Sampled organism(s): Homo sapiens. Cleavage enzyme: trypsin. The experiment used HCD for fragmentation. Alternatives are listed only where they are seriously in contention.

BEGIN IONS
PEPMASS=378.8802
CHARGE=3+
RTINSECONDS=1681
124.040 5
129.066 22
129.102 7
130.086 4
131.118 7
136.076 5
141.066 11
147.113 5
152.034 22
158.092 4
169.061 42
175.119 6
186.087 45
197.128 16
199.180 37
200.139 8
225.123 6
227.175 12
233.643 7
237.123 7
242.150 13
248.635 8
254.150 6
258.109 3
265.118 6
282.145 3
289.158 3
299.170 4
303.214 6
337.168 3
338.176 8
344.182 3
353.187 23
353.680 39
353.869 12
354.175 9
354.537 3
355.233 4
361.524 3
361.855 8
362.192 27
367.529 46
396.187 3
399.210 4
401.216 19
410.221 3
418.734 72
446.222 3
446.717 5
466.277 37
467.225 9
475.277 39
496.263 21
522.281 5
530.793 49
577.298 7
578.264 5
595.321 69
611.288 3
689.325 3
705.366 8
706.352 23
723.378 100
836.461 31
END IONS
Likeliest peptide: GQILQEYRK 99%
Modifications: none | Theoretical neutral mass: 1133.6193 Da | Intensity explained: 70% | Backbone bonds with an ion: 7 of 8 | Protein match: RNA polymerase II elongation factor ELL (ELL, P55199) | Taxon: Homo sapiens | Measured neutral mass: 1133.619 Da | Residues whose order the peaks leave open: G1-Q2
What each peak is: y1-H2O+ = 129.102; y1-NH3+ = 130.086; imm. Y = 136.076; y1+ = 147.113; a2+ = 158.092; b2-NH3+ = 169.061; b2+ = 186.087; internal IL-CO = 199.180; internal IL = 227.175; y3++ = 233.643; internal QI = 242.150; internal QE = 258.109; b3-NH3+ = 282.145; y4-H2O++ = 289.158; b3+ = 299.170; y2+ = 303.214; y5-H2O++ = 353.187; y5-NH3++ = 353.680; internal QIL = 355.233; y5++ = 362.192; y6-NH3++ = 410.221; y6++ = 418.734; y3+ = 466.277; y7++ = 475.277; y8-NH3++ = 530.793; y4+ = 595.321; y5-H2O+ = 705.366; y5-NH3+ = 706.352; y5+ = 723.378; y6+ = 836.461